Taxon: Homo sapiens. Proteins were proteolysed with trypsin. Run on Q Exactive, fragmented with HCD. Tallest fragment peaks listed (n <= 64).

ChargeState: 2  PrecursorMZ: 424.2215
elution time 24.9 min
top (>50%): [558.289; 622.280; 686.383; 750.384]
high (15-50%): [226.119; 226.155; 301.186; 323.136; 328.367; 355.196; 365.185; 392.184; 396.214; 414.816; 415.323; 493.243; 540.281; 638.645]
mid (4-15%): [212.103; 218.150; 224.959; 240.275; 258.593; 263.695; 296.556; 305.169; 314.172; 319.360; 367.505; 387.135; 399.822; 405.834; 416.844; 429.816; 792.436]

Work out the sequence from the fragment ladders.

Precursor neutral mass is 846.428 Da (m/z 424.2215, charge state 2+).

y series (read from the C-terminus; start 19.018, water plus a proton):
y2 218.150: +199.132 = perhaps A + K (order unknown)
y3 365.185: +147.035 = M(+15.99)
y4 493.243: +128.058 = Q
y5 622.280: +129.037 = E
y6 750.384: +128.104 = K
Between the last y ion and the whole peptide (MH+): 97.05 = P

b ladder from the N-terminus, baseline proton = 1.007:
b2 226.155: +225.148 = perhaps K + P (order unknown)
b3 355.196: +129.041 = E

Together the steps give PKEQM(+15.99)(199.132 Da), with each open stretch written as its mass.

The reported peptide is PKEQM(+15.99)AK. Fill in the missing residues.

199.132 = AK (calculated 199.132)
Calculated mass 846.427 Da; observed 846.428 Da.

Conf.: 99%
Annotated peaks: 218.15 is y2, 226.16 is b2, 301.19 is y3-CH4SO, 355.20 is b3, 365.19 is y3, 493.24 is y4, 558.29 is y5-CH4SO, 622.28 is y5, 686.38 is y6-CH4SO, 750.38 is y6